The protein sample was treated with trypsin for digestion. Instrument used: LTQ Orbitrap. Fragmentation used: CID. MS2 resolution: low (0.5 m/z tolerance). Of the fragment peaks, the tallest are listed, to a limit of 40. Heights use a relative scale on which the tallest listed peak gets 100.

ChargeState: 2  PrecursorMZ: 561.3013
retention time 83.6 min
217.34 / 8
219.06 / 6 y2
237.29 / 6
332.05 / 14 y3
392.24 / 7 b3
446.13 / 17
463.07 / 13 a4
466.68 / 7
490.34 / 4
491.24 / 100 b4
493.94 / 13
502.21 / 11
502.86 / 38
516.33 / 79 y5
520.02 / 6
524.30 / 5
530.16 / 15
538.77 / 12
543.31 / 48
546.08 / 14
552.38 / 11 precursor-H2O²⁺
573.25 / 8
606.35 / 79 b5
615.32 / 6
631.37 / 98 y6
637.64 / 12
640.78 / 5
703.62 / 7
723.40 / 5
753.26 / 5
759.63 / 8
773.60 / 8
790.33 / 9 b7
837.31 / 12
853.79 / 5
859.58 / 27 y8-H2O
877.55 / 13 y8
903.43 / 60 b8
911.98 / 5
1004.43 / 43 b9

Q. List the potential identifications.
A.
1. IMFVDPSLTV [confident, 99%]

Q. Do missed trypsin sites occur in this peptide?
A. None.

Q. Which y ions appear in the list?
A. y2, y3, y5, y6 and y8.

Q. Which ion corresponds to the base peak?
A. At m/z 491.24 the ion is b4, which denotes the first 4 residues (IMFV), charge 1+.

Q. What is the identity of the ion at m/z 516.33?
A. The ion observed at m/z 516.33 is y5. It represents the last 5 residues (PSLTV), charge 1+.